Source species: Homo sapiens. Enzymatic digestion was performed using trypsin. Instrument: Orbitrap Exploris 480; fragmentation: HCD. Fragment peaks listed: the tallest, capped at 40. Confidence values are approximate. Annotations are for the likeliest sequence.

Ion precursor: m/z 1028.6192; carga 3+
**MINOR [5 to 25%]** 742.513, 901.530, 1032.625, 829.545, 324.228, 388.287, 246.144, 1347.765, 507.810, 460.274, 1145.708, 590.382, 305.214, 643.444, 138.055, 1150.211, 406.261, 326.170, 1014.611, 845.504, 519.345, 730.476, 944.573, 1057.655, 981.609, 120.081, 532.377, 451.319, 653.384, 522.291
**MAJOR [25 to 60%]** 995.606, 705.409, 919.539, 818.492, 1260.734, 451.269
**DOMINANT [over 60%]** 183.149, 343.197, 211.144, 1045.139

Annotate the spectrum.
183.149 (PI-CO internal), 343.197 (y3), 211.144 (PI internal), 1045.139 (b14^2), 995.606 (b13^2), 705.409 (b4), 919.539 (b6), 818.492 (b5), 1260.734 (b9), 742.513 (PIK[TMTpro]V internal), 901.530 (b6-H2O), 1032.625 (b7), 324.228 (PLL internal), 246.144 (y2), 1347.765 (b10), 1145.708 (b8), 590.382 (b3), 305.214 (cleaved tag), 643.444 (PIK[TMTpro] internal), 1150.211 (b16^2), 406.261 (b1), 326.170 (y3-NH3), 1014.611 (b7-H2O), 519.345 (b2), 730.476 (SPIK[TMTpro] internal), 532.377 (K[TMTpro]V internal), 653.384 (PLLLSE internal)

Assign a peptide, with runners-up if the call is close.
- [TMTpro]-TLADLTLLDSPIK[TMTpro]VPLLLSEPIN (0.99)

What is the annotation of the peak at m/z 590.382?
The peak at m/z 590.382 belongs to b3, i.e. the first 3 residues (TLA), charge 1+.